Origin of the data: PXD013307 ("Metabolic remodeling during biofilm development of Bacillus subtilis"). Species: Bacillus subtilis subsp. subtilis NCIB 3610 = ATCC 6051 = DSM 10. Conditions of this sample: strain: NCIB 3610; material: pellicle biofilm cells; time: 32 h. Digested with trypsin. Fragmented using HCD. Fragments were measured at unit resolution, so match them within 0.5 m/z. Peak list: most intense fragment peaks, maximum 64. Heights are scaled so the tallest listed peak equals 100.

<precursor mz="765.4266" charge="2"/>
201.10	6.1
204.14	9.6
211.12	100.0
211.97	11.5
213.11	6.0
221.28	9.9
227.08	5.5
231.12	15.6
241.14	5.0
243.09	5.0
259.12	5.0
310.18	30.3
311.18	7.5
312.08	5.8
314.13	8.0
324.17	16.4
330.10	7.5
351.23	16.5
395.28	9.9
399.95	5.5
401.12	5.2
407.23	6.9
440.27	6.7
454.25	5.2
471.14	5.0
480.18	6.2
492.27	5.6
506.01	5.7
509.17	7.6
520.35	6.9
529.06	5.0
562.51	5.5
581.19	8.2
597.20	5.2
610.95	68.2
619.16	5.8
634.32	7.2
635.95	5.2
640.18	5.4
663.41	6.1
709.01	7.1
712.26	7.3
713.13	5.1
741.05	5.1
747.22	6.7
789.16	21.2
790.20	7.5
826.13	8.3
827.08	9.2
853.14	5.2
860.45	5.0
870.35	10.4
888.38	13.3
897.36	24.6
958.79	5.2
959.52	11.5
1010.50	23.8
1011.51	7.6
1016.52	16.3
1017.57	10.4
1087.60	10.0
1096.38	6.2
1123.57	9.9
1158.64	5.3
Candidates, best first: {"IPVPLLANMTEFGK": 0.99}
Precursor error: +4.1 ppm | Backbone bonds with an ion: 11 of 13 | Protein match: 2-methylisocitrate lyase (mmgF, P54528) | Protein positions: 207-220 | Measured neutral mass: 1528.839 Da
Ion assignments:
y2: 204.14
y3: 351.23
y4: 480.18
y5: 581.19
y6: 712.26
y8: 897.36
y9: 1010.50
y10: 1123.57
y11++: 610.95
y13++: 709.01
b2: 211.12
b3: 310.18
b4: 407.23
b5: 520.35
a5: 492.27
y9 13C: 1011.51